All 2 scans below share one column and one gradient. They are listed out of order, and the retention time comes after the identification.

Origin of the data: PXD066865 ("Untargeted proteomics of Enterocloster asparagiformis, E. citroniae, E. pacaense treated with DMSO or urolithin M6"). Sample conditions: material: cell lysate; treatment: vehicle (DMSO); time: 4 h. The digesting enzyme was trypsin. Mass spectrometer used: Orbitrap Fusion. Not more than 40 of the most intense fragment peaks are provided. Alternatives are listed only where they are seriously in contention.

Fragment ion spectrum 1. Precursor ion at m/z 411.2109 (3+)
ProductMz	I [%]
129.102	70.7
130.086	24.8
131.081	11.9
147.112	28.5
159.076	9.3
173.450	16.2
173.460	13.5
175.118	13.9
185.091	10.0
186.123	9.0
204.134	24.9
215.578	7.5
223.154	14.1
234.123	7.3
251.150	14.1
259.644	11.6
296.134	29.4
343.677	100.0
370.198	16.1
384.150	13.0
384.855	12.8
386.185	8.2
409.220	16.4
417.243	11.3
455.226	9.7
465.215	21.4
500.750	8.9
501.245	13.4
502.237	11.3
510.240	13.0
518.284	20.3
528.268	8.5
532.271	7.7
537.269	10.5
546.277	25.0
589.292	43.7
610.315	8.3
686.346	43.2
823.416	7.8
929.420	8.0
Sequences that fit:
1. GTHIHPGN(deam)NVGK - good
2. GTHIHPGNN(deam)VGK - speculative
Assigned peaks under the best match:
* 129.102 = y1-18
* 130.086 = y1-17
* 131.081 = a2
* 147.112 = y1
* 159.076 = b2
* 186.123 = y2-18
* 204.134 = y2
* 223.154 = internal HI-28
* 251.150 = internal HI
* 296.134 = b3
* 343.677 = y7(2+)
* 384.150 = internal PGN(deam)N
* 409.220 = b4
* 417.243 = y4
* 465.215 = b9(2+)
* 518.284 = a5
* 528.268 = b5-18
* 532.271 = y5
* 546.277 = b5
* 589.292 = y6
* 686.346 = y7
* 929.420 = b9
Eluted at 24.4 min

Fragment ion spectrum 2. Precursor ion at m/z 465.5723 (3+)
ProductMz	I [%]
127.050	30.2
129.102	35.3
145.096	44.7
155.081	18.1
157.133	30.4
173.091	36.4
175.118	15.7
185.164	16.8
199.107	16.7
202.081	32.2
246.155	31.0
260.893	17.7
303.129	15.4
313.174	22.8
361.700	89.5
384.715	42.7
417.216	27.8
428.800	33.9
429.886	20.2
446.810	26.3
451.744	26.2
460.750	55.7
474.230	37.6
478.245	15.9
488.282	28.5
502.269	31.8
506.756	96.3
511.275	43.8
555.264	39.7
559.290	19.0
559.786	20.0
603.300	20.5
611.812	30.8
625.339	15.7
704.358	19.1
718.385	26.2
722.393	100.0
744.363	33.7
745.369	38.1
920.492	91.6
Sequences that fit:
1. ATSNTPTPHIEAR - firm
Assigned peaks:
* 145.096 = a2
* 155.081 = b2-18
* 173.091 = b2
* 175.118 = y1
* 199.107 = internal TP
* 202.081 = internal SN
* 246.155 = y2
* 303.129 = internal TSN
* 313.174 = y5(2+)
* 361.700 = y6(2+)
* 451.744 = y8-18(2+)
* 460.750 = y8(2+)
* 488.282 = y4
* 502.269 = y9-18(2+)
* 511.275 = y9(2+)
* 559.290 = y10-18(2+)
* 559.786 = y10-17(2+)
* 603.300 = y11-17(2+)
* 611.812 = y11(2+)
* 625.339 = y5
* 722.393 = y6
* 920.492 = y8
Eluted at 42.3 min